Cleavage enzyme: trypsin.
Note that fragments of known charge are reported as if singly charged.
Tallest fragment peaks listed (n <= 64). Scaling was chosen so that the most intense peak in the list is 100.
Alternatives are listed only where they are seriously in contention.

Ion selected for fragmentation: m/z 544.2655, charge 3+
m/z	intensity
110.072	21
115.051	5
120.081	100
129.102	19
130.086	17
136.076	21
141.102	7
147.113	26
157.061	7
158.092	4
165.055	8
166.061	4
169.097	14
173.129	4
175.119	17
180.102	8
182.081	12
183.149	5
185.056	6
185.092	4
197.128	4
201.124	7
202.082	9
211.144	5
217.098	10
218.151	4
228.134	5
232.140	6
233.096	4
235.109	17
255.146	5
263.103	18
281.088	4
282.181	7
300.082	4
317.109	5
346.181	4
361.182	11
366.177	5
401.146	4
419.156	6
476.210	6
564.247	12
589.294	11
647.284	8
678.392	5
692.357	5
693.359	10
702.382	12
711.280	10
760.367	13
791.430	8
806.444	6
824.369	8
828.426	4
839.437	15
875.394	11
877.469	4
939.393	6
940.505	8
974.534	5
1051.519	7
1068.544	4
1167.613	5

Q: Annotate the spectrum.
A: Imm-H at 110.072, Imm-F at 120.081, y1-NH3+ at 158.092, y1+ at 175.119, b2-NH3+ at 185.056, b2+ at 202.082, y2+ at 232.140, b3-NH3+ at 300.082, b3+ at 317.109, y3+ at 361.182, y4+ at 476.210, y5+ at 589.294, y6+ at 702.382, y7+ at 839.437, y9-NH3+ at 1051.519, y9+ at 1068.544, y10+ at 1167.613

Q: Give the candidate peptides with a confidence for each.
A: SNDFVQTHLLDEGR
Confidence: near certain, 99%